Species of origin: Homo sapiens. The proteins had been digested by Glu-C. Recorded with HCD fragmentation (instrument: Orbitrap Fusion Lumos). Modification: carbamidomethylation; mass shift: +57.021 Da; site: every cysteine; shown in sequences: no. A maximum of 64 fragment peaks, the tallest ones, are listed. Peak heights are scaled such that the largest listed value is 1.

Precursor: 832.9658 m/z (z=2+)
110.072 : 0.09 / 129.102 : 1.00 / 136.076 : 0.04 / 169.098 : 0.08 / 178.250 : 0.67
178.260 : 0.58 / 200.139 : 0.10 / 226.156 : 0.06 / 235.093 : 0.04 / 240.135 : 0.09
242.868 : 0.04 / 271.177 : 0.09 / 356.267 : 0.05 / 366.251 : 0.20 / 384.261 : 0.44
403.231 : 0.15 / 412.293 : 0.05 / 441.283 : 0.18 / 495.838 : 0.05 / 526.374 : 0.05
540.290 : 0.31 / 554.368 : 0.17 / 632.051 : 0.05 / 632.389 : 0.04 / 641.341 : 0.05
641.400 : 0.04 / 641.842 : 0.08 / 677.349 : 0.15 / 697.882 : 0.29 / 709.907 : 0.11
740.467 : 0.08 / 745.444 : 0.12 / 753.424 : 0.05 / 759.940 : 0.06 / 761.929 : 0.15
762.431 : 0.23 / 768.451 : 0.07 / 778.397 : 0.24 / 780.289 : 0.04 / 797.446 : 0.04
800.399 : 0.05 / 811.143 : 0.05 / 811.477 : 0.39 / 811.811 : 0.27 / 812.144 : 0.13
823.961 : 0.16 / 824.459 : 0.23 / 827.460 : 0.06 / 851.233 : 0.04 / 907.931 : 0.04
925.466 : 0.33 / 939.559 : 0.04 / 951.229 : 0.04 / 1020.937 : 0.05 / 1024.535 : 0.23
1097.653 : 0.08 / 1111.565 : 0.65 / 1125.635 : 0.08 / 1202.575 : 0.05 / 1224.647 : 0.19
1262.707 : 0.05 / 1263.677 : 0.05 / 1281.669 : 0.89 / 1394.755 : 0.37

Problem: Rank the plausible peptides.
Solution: AAKLGLSVFTHHRVE (confident, 99%)

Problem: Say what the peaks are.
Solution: {"110.072": "immonium H", "200.139": "internal AK", "271.177": "b3", "356.267": "a4", "366.251": "b4-H2O", "384.261": "b4", "403.231": "y3", "412.293": "internal KLGL", "441.283": "b5", "526.374": "a6", "540.290": "y4", "554.368": "b6", "641.341": "y11++", "641.400": "b7", "677.349": "y5", "697.882": "y12++", "709.907": "b13++", "740.467": "b8", "753.424": "y13-NH3++", "761.929": "y13++", "762.431": "y13++ 13C", "778.397": "y6", "797.446": "y14++", "823.961": "precursor-H2O++", "824.459": "precursor-NH3++", "925.466": "y7", "1024.535": "y8", "1097.653": "a11", "1111.565": "y9", "1125.635": "b11", "1224.647": "y10", "1262.707": "b12", "1281.669": "y11", "1394.755": "y12"}

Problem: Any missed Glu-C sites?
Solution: Missed sites: 0.

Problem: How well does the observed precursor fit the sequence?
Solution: With a calculated m/z of 832.9652, the error comes to +0.7 ppm.